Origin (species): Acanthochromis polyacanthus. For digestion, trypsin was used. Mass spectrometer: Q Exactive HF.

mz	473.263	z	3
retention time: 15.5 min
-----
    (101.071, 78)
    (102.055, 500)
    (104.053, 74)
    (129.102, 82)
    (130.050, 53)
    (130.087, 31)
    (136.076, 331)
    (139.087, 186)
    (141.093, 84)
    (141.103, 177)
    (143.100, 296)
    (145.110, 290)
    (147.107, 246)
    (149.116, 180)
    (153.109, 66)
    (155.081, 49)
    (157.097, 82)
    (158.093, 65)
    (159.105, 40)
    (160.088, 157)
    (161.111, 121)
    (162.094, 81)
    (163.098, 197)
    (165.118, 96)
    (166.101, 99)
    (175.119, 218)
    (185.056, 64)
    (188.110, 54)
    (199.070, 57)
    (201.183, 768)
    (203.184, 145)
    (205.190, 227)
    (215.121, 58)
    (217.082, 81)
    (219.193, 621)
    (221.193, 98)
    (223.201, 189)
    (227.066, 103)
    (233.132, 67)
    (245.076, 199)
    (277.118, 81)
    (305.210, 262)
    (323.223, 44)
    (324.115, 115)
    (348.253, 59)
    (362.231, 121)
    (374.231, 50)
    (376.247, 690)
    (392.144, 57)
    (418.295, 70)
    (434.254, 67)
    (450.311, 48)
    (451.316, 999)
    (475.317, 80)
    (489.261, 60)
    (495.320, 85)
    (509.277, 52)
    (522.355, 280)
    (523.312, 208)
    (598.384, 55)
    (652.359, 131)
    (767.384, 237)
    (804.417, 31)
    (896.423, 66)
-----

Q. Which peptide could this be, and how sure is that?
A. [iTRAQ8plex]-AFEDEAK[iTRAQ8plex] [very high, 99%]

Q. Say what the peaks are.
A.
m/z 451.316: y1
m/z 522.355: y2
m/z 376.247: b1
m/z 523.312: b2
m/z 652.359: b3
m/z 767.384: b4
m/z 896.423: b5
m/z 348.253: a1
m/z 495.320: a2
m/z 392.144: int(FED)
m/z 102.055: immonium E
m/z 305.210: cleaved tag

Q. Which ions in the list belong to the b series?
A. b1, b2, b3, b4 and b5.